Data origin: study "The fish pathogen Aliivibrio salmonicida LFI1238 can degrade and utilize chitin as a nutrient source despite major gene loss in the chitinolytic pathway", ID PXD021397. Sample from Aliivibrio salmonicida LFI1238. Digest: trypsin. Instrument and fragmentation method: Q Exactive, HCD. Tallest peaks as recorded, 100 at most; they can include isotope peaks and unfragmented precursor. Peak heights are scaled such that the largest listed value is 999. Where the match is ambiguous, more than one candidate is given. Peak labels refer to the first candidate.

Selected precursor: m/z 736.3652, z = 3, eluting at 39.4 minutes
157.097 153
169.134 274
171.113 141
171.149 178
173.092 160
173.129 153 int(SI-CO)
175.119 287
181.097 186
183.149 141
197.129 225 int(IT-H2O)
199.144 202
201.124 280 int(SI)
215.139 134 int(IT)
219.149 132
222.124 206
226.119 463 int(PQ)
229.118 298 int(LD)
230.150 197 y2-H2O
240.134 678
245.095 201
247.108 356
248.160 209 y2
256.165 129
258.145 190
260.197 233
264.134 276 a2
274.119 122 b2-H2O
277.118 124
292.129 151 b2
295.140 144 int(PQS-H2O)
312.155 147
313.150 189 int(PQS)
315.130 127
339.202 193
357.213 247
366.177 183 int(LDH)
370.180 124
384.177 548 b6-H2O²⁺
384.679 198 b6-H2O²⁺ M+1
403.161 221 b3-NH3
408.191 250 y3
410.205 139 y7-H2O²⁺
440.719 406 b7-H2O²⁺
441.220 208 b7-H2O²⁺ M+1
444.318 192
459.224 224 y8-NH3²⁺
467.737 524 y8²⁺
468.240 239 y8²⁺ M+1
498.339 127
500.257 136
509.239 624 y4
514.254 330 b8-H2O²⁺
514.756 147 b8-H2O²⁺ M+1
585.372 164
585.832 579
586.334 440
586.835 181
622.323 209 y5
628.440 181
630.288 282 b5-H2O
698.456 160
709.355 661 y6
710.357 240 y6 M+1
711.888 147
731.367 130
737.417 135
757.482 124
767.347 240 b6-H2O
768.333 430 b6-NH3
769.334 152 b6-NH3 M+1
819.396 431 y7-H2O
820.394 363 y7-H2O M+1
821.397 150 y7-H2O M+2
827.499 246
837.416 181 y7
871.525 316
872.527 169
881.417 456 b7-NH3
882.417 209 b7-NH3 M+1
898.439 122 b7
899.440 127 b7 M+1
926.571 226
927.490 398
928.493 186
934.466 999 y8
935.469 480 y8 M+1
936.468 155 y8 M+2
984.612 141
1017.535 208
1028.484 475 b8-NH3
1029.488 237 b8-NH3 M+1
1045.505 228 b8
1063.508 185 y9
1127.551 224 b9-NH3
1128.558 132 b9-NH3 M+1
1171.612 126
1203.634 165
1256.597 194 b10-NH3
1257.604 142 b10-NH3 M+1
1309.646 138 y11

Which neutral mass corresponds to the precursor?
Applying (m/z − 1.00728) × 3 yields 2206.074 Da.

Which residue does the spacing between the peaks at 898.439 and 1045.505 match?
The distance between the peaks is 147.066, which fits the residue mass of phenylalanine (F), 147.068.

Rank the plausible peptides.
QYQLDHLFVEPQSITC[+57.0215]TK
Confidence: secure, 99%
Could also be: none
Further peaks fit a co-eluting peptide: EKVEVTKDYEINEAIALLK (3+), giving 258.145 = b2, 260.197 = y2, 357.213 = b3, 444.318 = y4, 628.440 = y6, 757.482 = y7, 871.525 = y8, 984.612 = y9